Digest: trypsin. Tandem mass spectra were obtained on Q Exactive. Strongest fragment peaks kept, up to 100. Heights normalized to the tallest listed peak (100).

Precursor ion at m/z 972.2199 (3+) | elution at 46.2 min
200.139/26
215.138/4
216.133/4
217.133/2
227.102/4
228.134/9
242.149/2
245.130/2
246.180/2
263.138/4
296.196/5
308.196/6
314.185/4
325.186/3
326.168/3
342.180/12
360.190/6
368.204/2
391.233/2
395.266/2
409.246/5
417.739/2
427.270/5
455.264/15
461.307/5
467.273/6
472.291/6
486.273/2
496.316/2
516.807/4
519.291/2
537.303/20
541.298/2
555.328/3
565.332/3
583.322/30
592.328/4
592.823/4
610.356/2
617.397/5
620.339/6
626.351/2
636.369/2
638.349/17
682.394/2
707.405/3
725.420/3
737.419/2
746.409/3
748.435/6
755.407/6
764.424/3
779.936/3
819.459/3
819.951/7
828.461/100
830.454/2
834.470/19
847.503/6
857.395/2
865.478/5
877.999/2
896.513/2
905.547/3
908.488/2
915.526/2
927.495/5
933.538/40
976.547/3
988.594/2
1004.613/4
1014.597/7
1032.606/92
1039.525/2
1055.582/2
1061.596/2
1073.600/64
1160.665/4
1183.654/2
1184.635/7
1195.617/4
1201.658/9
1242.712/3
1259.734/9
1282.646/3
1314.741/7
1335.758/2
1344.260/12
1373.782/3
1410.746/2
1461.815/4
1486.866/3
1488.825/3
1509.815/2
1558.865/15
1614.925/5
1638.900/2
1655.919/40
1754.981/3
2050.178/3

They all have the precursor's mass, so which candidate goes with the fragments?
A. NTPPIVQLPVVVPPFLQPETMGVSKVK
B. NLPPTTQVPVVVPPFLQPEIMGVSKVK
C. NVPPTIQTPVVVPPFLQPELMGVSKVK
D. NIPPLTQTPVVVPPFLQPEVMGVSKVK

D
Looking at matched b and y ions, we get 4 for A, 8 for B, 5 for C and 27 for D.

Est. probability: 0.99
Fragment matches: a2 at 200.139; internal LT at 215.138; internal SK at 216.133; internal PF-CO at 217.133; internal PE at 227.102; b2 at 228.134; internal LQ at 242.149; internal PF at 245.130; y2 at 246.180; internal PVV at 296.196; internal IPP at 308.196; b3 at 325.186; internal PEV at 326.168; internal PPF at 342.180; internal PVVV at 395.266; internal PPLT at 409.246; internal PPFL at 455.264; y4 at 461.307; internal PFLQ at 486.273; y10^2 at 537.303; internal PLTQT at 541.298; internal PPFLQ at 583.322; y11-H2O^2 at 592.328; y11-NH3^2 at 592.823; y6 at 617.397; b6 at 636.369; internal PPLTQT at 638.349; y7 at 748.435; b7 at 764.424; y14^2 at 779.936; y15-H2O^2 at 819.459; y15-NH3^2 at 819.951; y15^2 at 828.461; y8 at 847.503; b8 at 865.478; y16^2 at 877.999; y25^3 at 896.513; y9 at 976.547; y10-H2O at 1055.582; b10 at 1061.596; y10 at 1073.600; b11 at 1160.665; y11-H2O at 1183.654; y11-NH3 at 1184.635; y11 at 1201.658; b12-NH3 at 1242.712; b12 at 1259.734; y12 at 1314.741; y25-NH3^2 at 1335.758; y25^2 at 1344.260; y13 at 1461.815; y14 at 1558.865; y15-NH3 at 1638.900; y15 at 1655.919; y16 at 1754.981; y19 at 2050.178